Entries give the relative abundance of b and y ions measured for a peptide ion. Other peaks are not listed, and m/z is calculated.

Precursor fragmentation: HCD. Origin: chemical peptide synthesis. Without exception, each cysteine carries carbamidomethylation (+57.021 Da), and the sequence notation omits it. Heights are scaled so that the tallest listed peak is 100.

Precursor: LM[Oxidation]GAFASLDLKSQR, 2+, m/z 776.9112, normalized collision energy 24
175.119	21	y1+
261.127	25	b2+
303.178	7	y2+
318.148	29	b3+
389.185	64	b4+
390.210	43	y3+
518.305	25	y4+
536.254	18	b5+
582.822	11	y10++
607.291	25	b6+
618.341	14	y11++
631.389	54	y5+
646.852	82	y12++
720.369	68	y13++
746.416	46	y6+
807.407	7	b8+
859.500	32	y7+
922.434	29	b9+
946.532	93	y8+
1017.569	86	y9+
1035.518	7	b10+
1163.613	7	b11+
1164.637	100	y10+
1235.674	14	y11+
1292.696	93	y12+
1378.703	7	b13+

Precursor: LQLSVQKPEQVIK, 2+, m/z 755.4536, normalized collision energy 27
147.113	20	y1+
242.150	100	b2+
260.197	30	y2+
355.234	30	b3+
442.266	10	b4+
578.340	20	y10++
625.859	20	b11++
634.882	70	y11++
669.393	10	b6+
698.912	20	y12++
713.419	70	y6+
841.514	30	y7+
969.573	40	y8+
1068.641	20	y9+
1155.673	40	y10+
1250.710	20	b11+
1268.757	50	y11+
1363.794	10	b12+

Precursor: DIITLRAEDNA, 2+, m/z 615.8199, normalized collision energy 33
204.098	8	y2+
229.118	100	b2+
319.125	3	y3+
342.202	16	b3+
443.250	9	b4+
501.764	1	y9++
675.306	14	y6+
712.435	6	b6+
788.390	19	y7+
889.437	68	y8+
912.515	8	b8+
1002.521	43	y9+
1027.542	10	b9+

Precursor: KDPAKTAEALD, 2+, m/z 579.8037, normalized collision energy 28
134.045	4	y1+
244.129	66	b2+
247.129	26	y2+
318.166	4	y3+
341.182	2	b3+
412.219	12	b4+
421.224	6	b8++
456.743	28	b9++
458.243	20	y9++
513.285	86	b10++
540.314	10	b5+
619.293	4	y6+
641.362	4	b6+
712.399	4	b7+
747.388	6	y7+
818.425	2	y8+
841.441	12	b8+
912.479	26	b9+
915.478	100	y9+
1025.563	4	b10+
1030.505	30	y10+

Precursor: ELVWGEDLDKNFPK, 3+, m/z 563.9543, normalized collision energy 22
243.134	10	b2+
244.166	1	y2+
342.202	2	b3+
488.759	2	y8++
553.280	2	y9++
581.791	72	y10++
674.830	100	y11++
724.364	33	y12++

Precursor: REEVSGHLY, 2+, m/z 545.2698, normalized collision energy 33
182.081	8	y1+
295.165	10	y2+
398.191	100	b7++
415.194	3	b3+
432.224	2	y3+
454.733	18	b8++
514.262	2	b4+
601.294	4	b5+
658.315	75	b6+
795.374	45	b7+

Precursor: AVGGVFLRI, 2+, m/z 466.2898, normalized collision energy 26
171.113	22	b2+
228.134	2	b3+
285.156	5	b4+
384.224	1	b5+
401.287	3	y3+
430.771	2	y8++
548.355	18	y4+
647.424	4	y5+
704.445	7	y6+
761.467	100	y7+

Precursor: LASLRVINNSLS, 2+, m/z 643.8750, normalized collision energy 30
106.050	12	y1+
185.128	76	b2+
219.134	36	y2+
272.160	10	b3+
306.166	4	y3+
434.274	9	b8++
491.296	33	b9++
508.298	9	y9++
534.812	63	b10++
541.346	19	b5+
640.414	18	b6+
753.498	59	b7+
867.541	44	b8+
902.505	7	y8+
981.584	33	b9+
1068.616	100	b10+
1102.621	18	y10+

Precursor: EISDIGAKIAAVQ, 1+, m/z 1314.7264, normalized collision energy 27
445.193	12	b4+
558.277	12	b5+
615.298	5	b6+
629.398	15	y6+
686.336	27	b7+
700.435	9	y7+
757.457	13	y8+
814.430	18	b8+
870.541	20	y9+
927.515	76	b9+
998.552	50	b10+
1069.589	46	b11+
1072.600	7	y11+
1168.657	100	b12+

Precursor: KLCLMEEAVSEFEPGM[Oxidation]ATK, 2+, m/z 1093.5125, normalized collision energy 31
147.113	12	y1+
248.160	12	y2+
319.198	12	y3+
402.217	14	b3+
466.233	5	y4+
515.301	13	b4+
620.307	100	y6+
646.341	18	b5+
749.350	12	y7+
775.384	17	b6+
896.418	12	y8+
904.427	16	b7+
975.464	22	b8+
1020.460	5	b18++
1025.461	14	y9+
1074.532	34	b9+
1112.493	46	y10+
1161.564	9	b10+
1211.561	17	y11+
1282.598	17	y12+
1290.607	12	b11+
1411.641	16	y13+
1437.675	13	b12+
1540.684	16	y14+
1566.718	45	b13+
1671.724	11	y15+

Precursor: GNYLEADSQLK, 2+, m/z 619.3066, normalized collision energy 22
147.113	6	y1+
172.072	20	b2+
260.197	4	y2+
335.135	60	b3+
388.255	2	y3+
448.219	20	b4+
452.243	2	y8++
475.287	9	y4+
533.774	26	y9++
577.262	11	b5+
590.314	18	y5+
590.796	2	y10++
648.299	4	b6+
661.352	49	y6+
763.326	2	b7+
790.394	100	y7+
903.478	49	y8+
978.416	2	b9+
1066.542	14	y9+
1091.500	3	b10+

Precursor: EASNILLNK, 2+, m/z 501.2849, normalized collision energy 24
147.113	12	y1+
201.087	12	b2+
261.156	42	y2+
288.119	2	b3+
357.729	2	y6++
374.240	59	y3+
401.245	10	y7++
402.162	2	b4+
436.764	2	y8++
487.324	100	y4+
515.246	4	b5+
600.408	24	y5+
628.330	3	b6+
714.451	12	y6+
801.483	34	y7+
872.520	4	y8+